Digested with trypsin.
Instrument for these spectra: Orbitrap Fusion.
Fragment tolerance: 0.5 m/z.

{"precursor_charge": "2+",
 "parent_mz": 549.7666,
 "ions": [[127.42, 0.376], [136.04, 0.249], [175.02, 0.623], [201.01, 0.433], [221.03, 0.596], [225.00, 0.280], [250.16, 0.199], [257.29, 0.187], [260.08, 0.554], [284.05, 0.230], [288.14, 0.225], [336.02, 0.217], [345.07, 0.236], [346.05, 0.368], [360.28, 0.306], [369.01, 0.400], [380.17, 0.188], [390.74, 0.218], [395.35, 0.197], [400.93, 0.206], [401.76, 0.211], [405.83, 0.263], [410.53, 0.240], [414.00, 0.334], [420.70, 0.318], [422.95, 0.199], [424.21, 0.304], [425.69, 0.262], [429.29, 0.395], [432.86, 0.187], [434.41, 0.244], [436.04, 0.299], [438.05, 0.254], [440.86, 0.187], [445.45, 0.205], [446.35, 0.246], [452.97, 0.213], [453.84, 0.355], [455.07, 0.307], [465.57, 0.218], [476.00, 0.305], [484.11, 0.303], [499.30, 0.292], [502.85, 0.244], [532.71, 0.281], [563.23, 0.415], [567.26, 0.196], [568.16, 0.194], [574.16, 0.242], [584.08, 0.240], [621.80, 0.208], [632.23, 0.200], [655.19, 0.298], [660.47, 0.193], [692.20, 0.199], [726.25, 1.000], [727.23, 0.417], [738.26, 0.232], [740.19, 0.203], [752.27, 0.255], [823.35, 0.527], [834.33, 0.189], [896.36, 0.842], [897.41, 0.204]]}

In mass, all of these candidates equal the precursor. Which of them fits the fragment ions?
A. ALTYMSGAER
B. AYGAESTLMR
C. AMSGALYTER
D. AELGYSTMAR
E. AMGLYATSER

Answer: E (AMGLYATSER). The b and y ions that match come to 2 for A, 3 for B, 4 for C, 2 for D and 7 for E.

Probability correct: 0.99
Fragment assignments: [(136.04, "Imm-Y"), (175.02, "y1 or a2"), (260.08, "b3"), (345.07, "a4"), (563.23, "y5"), (726.25, "y6"), (727.23, "y6 13C"), (896.36, "y8"), (897.41, "y8 13C")]